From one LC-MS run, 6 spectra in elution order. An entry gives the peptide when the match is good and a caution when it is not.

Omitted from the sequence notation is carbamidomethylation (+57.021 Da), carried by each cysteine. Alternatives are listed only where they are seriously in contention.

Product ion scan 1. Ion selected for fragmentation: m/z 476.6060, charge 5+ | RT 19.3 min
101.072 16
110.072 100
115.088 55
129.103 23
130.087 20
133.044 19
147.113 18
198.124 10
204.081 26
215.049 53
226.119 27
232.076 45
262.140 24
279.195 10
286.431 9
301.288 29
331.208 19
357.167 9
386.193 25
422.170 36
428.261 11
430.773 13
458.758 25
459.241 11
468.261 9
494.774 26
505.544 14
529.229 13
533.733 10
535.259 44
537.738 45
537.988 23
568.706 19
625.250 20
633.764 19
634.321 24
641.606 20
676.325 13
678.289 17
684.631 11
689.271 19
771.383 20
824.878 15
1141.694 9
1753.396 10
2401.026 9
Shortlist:
- ACPQNCHCHSDLQHVICDK - confident
Ion assignments:
101.07	imm(Q)
110.07	imm(H)
129.10	y1-H2O
130.09	y1-NH3
133.04	imm(C(cam))
147.11	y1
198.12	internal PQ-CO
204.08	a2
226.12	internal PQ
232.08	b2
262.14	y2
386.19	y6 2+
422.17	y3
535.26	y4
634.32	y5
641.61	y15 3+
676.33	y11 2+
771.38	y6
824.88	y13 2+

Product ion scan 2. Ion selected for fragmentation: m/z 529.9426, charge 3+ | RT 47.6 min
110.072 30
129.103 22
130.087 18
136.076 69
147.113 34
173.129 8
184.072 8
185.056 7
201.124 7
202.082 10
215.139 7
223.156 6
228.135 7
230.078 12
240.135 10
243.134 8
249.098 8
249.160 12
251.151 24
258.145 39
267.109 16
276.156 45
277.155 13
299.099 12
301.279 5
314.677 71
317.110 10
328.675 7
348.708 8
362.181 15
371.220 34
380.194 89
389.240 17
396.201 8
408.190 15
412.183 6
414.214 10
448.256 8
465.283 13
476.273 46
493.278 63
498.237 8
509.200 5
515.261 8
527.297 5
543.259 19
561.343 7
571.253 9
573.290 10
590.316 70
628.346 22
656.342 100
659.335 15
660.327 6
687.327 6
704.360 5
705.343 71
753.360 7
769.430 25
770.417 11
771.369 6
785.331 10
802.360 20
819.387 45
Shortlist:
- LEHLYLNN[+0.9840]NSIEK - probable
- LEHLYLN[+0.9840]NNSIEK - unlikely
The site of the modification is ambiguous.
Ion assignments for the leading candidate:
110.07	imm(H)
129.10	y1-H2O
130.09	y1-NH3
136.08	imm(Y)
147.11	y1
173.13	internal SI-CO
184.07	internal NS-H2O
201.12	internal SI
202.08	internal NS
215.14	a2
223.16	internal HL-CO
228.14	internal LN
230.08	internal NN[+0.9840]
243.13	b2
249.10	internal EH-H2O
249.16	internal LY-CO
251.15	internal HL
258.15	y2-H2O
267.11	internal EH
276.16	y2
277.16	internal LY
299.10	internal N[+0.9840]NS-H2O
317.11	internal N[+0.9840]NS
328.68	b5 2+
362.18	b3-H2O
380.19	b3
389.24	y3
414.21	internal HLY
465.28	a4
476.27	y4
493.28	b4
527.30	internal HLYL
543.26	internal EHLY
573.29	y5-NH3
590.32	y5
628.35	a5
656.34	b5
687.33	y6-H2O
705.34	y6
769.43	b6
802.36	y7-NH3
819.39	y7

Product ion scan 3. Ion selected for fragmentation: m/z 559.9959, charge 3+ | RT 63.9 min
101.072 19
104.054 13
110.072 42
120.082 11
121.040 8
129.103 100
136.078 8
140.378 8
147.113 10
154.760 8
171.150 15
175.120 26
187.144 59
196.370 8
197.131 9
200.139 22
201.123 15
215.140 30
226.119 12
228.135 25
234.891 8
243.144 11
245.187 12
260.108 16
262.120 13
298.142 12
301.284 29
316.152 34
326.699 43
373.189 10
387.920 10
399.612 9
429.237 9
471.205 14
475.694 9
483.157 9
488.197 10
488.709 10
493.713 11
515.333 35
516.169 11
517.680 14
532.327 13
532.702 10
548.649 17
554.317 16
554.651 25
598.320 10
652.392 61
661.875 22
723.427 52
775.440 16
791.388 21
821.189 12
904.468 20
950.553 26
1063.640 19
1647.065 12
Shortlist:
- KNLMQLNLAHNILR - confident
Ion assignments:
101.07	imm(Q)
104.05	imm(M)
110.07	imm(H)
175.12	y1
226.12	b2-NH3
243.14	b2
326.70	y5 2+
373.19	internal LMQ
515.33	y4
532.33	y9 2+
554.32	precursor-NH3 3+
554.65	precursor-NH3 3+ 13C
652.39	y5
661.88	y11 2+
723.43	y6
775.44	y13 2+
950.55	y8
1063.64	y9

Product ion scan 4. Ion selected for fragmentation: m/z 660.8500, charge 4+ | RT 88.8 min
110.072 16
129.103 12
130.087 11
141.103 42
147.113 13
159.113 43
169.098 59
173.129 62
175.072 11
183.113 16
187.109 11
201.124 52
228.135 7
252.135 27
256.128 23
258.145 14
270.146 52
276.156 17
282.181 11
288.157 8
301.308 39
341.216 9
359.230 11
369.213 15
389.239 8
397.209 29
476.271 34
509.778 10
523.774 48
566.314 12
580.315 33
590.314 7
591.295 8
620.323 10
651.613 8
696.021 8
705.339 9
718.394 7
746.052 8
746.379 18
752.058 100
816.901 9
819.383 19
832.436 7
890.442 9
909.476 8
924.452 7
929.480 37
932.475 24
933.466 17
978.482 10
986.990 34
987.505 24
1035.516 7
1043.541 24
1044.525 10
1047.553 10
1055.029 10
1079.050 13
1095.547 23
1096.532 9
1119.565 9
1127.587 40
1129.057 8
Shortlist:
- ISSVPAIN[+0.9840]NRLEHLYLNN[+0.9840]NSIEK - possible
- ISSVPAIN[+0.9840]NRLEHLYLNNN[+0.9840]SIEK - unlikely
- ISSVPAIN[+0.9840]NRLEHLYLN[+0.9840]NNSIEK - unlikely
The site of the modification is ambiguous.
Ion assignments for the leading candidate:
110.07	imm(H)
129.10	y1-H2O
130.09	y1-NH3
141.10	internal PA-CO
147.11	y1
159.11	internal SV-CO
169.10	internal PA
173.13	a2
175.07	internal SS
183.11	b2-H2O
187.11	internal SV
201.12	b2
228.14	internal LN
258.15	y2-H2O
270.15	b3-H2O
276.16	y2
282.18	internal PAI
288.16	b3
369.21	b4-H2O
389.24	y3
397.21	internal PAIN[+0.9840]
476.27	y4
590.31	y5
696.02	y17 3+
705.34	y6
752.06	y19 3+
819.38	y7
929.48	y15 2+
932.48	y8
978.48	y16-NH3 2+
986.99	y16 2+
1043.54	y17 2+
1079.05	y18 2+
1095.55	y9
1127.59	y19 2+

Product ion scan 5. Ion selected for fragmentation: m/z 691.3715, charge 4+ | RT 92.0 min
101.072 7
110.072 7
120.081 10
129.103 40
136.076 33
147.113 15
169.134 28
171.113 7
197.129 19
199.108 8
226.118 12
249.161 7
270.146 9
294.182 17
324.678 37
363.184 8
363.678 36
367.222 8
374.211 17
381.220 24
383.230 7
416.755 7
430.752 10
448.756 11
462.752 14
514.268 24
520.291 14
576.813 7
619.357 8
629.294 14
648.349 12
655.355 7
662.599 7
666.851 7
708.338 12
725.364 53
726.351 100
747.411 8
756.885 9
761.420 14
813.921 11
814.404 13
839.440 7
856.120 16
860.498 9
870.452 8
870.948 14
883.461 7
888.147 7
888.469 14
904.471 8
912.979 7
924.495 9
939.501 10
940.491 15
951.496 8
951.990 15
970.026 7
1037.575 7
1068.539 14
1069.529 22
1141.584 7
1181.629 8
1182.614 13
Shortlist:
- VPTAIHQLYLDSNKIETIPN[+0.9840]GYFK - confident
Ion assignments:
101.07	imm(Q)
110.07	imm(H)
120.08	imm(F)
129.10	y1-H2O
136.08	imm(Y)
147.11	y1
169.13	a2
171.11	internal PT-CO
197.13	b2
199.11	internal PT
270.15	internal PTA
294.18	y2
363.68	y6 2+
374.21	b7 2+
383.23	internal PTAI
430.75	b8 2+
514.27	y4
520.29	internal PTAIH
619.36	b6
629.29	y5
648.35	internal PTAIHQ
726.35	y6
747.41	b7
839.44	y7
856.12	y22 3+
860.50	b8
870.45	y15 2+
870.95	y15 2+ 13C
888.47	y23 3+
940.49	y8
951.99	y16 2+
1069.53	y9
1182.61	y10

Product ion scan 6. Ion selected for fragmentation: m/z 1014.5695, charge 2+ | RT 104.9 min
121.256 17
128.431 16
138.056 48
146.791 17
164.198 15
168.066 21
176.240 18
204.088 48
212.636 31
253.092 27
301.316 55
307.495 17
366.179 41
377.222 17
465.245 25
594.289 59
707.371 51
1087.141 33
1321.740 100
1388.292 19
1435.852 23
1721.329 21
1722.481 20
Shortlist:
- N[+0.9840]HLVEIPPNLPSSLVELR - probable
Ion assignments:
253.09	b2
366.18	b3
465.25	b4
594.29	b5
707.37	b6
1321.74	y12

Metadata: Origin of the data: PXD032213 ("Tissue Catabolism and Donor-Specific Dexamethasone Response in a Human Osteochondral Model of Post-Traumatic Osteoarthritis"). Biological source: Homo sapiens. Experimental condition: material: articular cartilage; clinical group: normal (Collins grade 0-1); treatment: no treatment; time: 21 days culture; medium: low-glucose phenol red-free DMEM. The digesting enzyme was trypsin. Fragmentation was carried out by HCD, with Q Exactive HF-X as the instrument.